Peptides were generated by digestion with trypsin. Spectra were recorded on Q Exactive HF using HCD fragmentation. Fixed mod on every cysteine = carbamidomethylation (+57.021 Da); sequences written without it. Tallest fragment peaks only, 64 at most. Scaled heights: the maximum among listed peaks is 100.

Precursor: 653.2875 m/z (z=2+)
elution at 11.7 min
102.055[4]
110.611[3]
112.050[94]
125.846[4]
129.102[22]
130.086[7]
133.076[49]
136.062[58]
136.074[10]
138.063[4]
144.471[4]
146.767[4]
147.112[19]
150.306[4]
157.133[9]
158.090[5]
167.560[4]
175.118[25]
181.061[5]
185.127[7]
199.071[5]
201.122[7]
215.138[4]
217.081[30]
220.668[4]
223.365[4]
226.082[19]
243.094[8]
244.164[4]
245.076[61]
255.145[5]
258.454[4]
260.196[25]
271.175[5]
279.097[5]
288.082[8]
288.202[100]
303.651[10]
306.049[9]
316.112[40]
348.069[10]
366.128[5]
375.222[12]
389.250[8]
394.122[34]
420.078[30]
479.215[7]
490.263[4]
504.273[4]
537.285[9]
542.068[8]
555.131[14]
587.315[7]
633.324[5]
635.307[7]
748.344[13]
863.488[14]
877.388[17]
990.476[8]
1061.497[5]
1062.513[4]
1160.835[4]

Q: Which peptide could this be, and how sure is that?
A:
1. DEALEDEDNKK - 0.90

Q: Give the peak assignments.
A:
- y1, 147.112
- y3, 389.250
- y4, 504.273
- y5, 633.324
- y6, 748.344
- y7, 877.388
- y8, 990.476
- y9, 1061.497
- b2, 245.076
- b3, 316.112
- y1-H2O, 129.102
- y1-NH3, 130.086
- a2, 217.081
- imm E, 102.055